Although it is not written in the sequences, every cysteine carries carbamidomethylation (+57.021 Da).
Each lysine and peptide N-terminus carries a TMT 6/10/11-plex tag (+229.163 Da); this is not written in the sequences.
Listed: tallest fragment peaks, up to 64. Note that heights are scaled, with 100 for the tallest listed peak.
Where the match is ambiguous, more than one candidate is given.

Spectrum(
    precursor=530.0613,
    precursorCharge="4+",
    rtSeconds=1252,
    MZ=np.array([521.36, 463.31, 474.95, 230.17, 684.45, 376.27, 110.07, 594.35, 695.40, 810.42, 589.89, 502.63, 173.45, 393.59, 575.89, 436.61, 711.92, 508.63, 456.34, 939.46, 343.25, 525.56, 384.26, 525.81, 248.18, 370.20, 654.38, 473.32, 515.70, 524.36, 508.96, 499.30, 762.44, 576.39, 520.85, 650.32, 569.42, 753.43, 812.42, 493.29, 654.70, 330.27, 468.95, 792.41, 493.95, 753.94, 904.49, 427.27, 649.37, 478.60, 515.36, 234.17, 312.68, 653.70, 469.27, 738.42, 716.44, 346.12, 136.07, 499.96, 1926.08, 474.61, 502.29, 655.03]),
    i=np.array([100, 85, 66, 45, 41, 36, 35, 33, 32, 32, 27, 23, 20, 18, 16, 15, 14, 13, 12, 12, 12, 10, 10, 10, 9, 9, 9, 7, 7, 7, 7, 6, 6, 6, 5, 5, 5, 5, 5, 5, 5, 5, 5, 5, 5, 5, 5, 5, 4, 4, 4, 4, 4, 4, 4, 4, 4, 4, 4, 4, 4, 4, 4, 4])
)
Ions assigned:
m/z 376.27: y1 +K
m/z 463.31: y2 +S
m/z 594.35: y3 +M
m/z 695.40: y4 +T
m/z 810.42: y5 +D
m/z 939.46: y6 +E
m/z 478.60: y8³⁺ +KH
m/z 343.25: b1 +I
m/z 456.34: b2 +I
m/z 569.42: b3 +L
m/z 684.45: b4 +D
m/z 521.36: b5²⁺ +K
m/z 589.89: b6²⁺ +H
m/z 393.59: b6³⁺
m/z 436.61: b7³⁺ +E
m/z 711.92: b8²⁺ +D
m/z 474.95: b8³⁺
m/z 762.44: b9²⁺ +T
m/z 508.63: b9³⁺
m/z 792.41: y5-H2O
m/z 753.94: b9-NH3²⁺
m/z 525.56: prec-H2O⁴⁺
m/z 525.81: prec-NH3⁴⁺
m/z 346.12: int EDT
m/z 110.07: immonium H
m/z 230.17: tag ion
Assignment: IILDKHEDTMSK - almost certain, 99%
Modified residues: only the fixed ones; Formula: C85[13C]12H164N19[15N]3O27S; Calculated mass: 2116.2171 Da; Error: -0.5 ppm; Matched intensity: 73%; Bond coverage: 11 of 11; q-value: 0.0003; Neutral mass: 2116.216 Da

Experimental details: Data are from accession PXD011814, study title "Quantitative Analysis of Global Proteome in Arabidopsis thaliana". Taxonomy: Arabidopsis thaliana. Liquid nitrogen grinding, urea lysis, TCA precipitation, trypsin digestion, TMT 6-plex labelling, high pH RP-HPLC into 18 fractions, nanoLC-MS/MS on Q Exactive with EASY-nLC 1000. Sample details: material: seedling. Proteins were proteolysed with trypsin. Fragmentation was carried out by HCD, with Q Exactive as the instrument.